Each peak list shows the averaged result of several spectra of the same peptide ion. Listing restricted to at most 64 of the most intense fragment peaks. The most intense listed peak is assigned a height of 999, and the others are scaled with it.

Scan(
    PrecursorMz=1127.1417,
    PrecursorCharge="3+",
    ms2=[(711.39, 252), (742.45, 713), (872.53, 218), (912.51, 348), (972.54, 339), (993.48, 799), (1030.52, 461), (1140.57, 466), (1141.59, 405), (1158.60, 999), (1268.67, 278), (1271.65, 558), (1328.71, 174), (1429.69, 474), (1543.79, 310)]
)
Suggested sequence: NNHTEDGGSVFIGEDTYNGSQQGTESEDYTK
Probability: 90%
Other candidates: -
Modifications: none
Bonds covered: 9 of 30
Stretches of unproven order: N1-D6, G7-S9, V10-F11, E14-Y17, G19-G23, T24-E25, S26-K31
Ions assigned:
* 711.39 = b6
* 742.45 = y6
* 912.51 = b9
* 972.54 = y8
* 993.48 = b10-18
* 1140.57 = b11-18 or y10-17
* 1158.60 = b11
* 1268.67 = y11-17
* 1271.65 = b12
* 1328.71 = b13
* 1429.69 = y13
* 1543.79 = y14

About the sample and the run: The sample originates from Zea mays. Fragment ions were generated by HCD. The fragment scans are low resolution (about ±0.5 m/z).